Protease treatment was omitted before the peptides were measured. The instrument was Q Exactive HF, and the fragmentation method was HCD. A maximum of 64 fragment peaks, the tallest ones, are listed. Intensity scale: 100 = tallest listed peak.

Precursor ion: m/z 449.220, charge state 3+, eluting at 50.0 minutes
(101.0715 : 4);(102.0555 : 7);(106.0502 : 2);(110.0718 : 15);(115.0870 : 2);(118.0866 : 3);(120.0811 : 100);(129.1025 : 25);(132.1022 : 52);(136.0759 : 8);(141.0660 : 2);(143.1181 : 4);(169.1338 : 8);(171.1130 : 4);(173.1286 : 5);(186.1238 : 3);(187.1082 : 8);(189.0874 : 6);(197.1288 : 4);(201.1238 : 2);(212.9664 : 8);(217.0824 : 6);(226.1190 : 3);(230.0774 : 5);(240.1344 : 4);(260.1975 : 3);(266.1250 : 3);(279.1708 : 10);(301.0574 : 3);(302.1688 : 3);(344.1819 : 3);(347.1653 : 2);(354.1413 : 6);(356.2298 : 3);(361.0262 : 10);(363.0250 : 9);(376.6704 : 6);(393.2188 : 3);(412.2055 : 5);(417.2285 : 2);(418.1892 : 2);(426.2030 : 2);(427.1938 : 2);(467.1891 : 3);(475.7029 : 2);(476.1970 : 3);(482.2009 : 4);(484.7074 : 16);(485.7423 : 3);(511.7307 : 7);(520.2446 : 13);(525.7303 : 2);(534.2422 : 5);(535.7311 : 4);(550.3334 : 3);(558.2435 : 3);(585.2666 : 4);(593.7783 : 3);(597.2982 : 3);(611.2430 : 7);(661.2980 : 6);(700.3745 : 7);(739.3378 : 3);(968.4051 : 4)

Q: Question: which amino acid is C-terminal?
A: Leucine or isoleucine, symbol L/I.

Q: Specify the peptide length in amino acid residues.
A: Its length is 11 residues.

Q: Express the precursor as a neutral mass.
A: 1344.638 Da = 3 × (m/z − 1.00728).

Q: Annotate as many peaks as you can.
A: 132.1022 [y1] | 279.1708 [y2] | 217.0824 [b2] | 354.1413 [b3] | 482.2009 [b4] | 611.2430 [b5] | 739.3378 [b6] | 427.1938 [b7²⁺] | 968.4051 [b8] | 484.7074 [b8²⁺] | 534.2422 [b9²⁺] | 418.1892 [b7-H2O²⁺] | 475.7029 [b8-H2O²⁺] | 476.1970 [b8-NH3²⁺] | 525.7303 [b9-NH3²⁺] | 189.0874 [a2] | 230.0774 [ND internal] | 266.1250 [HQ internal] | 101.0715 [Q immonium] | 102.0555 [E immonium] | 110.0718 [H immonium] | 120.0811 [F immonium]

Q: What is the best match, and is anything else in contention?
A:
1. SEHQEKNDVFL [high, 99%]

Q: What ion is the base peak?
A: m/z 120.0811 represents F immonium, namely the immonium ion of phenylalanine.

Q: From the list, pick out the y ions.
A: y1 and y2.

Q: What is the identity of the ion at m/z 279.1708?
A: m/z 279.1708 is labelled y2, which refers to the last 2 residues (FL), charge 1+.